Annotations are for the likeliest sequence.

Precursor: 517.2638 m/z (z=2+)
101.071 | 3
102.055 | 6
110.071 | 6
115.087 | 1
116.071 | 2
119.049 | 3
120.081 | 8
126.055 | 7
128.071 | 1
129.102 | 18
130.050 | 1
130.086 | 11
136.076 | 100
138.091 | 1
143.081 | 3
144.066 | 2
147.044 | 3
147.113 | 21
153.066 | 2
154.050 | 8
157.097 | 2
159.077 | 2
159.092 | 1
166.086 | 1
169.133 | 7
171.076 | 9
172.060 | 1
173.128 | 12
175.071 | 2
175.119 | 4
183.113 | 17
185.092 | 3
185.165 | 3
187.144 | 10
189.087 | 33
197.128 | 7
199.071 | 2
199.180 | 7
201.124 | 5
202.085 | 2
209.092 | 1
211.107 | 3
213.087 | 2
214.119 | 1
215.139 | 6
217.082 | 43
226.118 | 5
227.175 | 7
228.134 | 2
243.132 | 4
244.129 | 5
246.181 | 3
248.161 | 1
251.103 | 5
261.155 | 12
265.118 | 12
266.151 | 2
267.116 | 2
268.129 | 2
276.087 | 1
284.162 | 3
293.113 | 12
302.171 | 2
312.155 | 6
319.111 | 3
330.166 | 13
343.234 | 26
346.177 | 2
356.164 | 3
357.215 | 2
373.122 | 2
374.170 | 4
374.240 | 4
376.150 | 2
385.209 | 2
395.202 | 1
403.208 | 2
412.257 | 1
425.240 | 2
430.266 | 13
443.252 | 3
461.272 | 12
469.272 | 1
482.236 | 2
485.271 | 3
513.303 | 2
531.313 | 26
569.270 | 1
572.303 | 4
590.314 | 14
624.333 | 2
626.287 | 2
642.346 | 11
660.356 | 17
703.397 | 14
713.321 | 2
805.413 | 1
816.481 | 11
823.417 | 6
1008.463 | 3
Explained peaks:
m/z 147.113: y1
m/z 246.181: y2
m/z 343.234: y3
m/z 430.266: y4
m/z 531.313: y5
m/z 660.356: y6
m/z 823.417: y7
m/z 211.107: b2
m/z 374.170: b3
m/z 129.102: y1-18
m/z 130.086: y1-17
m/z 412.257: y4-18
m/z 513.303: y5-18
m/z 642.346: y6-18
m/z 805.413: y7-18
m/z 403.208: y7-18^2
m/z 356.164: b3-18
m/z 183.113: a2
m/z 346.177: a3
m/z 266.151: int SPV-18
m/z 284.162: int SPV
m/z 385.209: int TSPV
m/z 101.071: Q immonium
m/z 102.055: E immonium
m/z 136.076: Y immonium
ID: [-17.0265]-QVYETSPVK
Estimated confidence: near certain, 99%
Chemical formula: C47H72N10O16
Mass error: +0.3 ppm
Bond coverage: 7 of 8
Organism: Drosophila melanogaster
Measured neutral mass: 1032.513 Da

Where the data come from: Derived from Drosophila melanogaster. Peptides were generated by digestion with trypsin. Data were collected with HCD fragmentation on Q Exactive.